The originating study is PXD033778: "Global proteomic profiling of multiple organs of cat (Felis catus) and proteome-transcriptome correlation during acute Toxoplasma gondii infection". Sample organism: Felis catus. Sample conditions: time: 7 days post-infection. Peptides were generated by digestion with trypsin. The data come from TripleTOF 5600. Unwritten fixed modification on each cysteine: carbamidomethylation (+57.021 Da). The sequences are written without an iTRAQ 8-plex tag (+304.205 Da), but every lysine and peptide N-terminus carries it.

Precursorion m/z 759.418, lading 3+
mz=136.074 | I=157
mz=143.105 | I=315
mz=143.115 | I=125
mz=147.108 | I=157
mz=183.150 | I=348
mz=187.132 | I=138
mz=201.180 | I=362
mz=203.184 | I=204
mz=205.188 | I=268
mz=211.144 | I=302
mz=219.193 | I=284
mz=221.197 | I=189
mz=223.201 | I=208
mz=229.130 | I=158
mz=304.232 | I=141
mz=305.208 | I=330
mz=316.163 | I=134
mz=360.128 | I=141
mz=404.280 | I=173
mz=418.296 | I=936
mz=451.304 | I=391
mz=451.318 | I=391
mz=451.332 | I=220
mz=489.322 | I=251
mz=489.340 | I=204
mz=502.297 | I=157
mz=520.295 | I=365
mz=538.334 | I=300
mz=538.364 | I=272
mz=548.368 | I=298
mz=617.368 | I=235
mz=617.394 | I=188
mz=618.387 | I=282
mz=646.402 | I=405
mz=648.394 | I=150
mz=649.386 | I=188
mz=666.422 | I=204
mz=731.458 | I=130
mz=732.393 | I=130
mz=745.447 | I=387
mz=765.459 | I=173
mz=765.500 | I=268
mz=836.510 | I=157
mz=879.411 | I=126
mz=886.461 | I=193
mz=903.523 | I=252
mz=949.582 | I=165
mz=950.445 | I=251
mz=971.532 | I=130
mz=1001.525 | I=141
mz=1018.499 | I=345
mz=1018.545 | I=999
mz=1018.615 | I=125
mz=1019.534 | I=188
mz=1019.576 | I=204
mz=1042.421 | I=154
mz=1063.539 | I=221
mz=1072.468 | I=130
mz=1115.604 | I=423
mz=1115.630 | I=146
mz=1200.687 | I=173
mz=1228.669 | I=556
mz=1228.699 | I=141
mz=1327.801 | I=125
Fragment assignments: y1 (451.318), b2 (520.295), b3 (617.368), b4 (732.393), b5 (879.411), b6 (950.445), b7 (1063.539), b2-H2O (502.297), b6-CH4SO (886.461)
Peptide matches:
- SQPDM(+15.99)AIMAVNTFVK (prob. 0.90)
Molecular formula: C86[13C]14H166N24[15N]2O29S2; Theoretical neutral mass: 2275.2166 Da; Cleavages seen: 7 of 14; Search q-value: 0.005; Protein: AP complex subunit beta (AP1B1, A0ABI7ZF95); Residues: 79-93; Observed mass: 2275.232 Da; Order not fixed by the main ion series: S1-Q2, M8-V14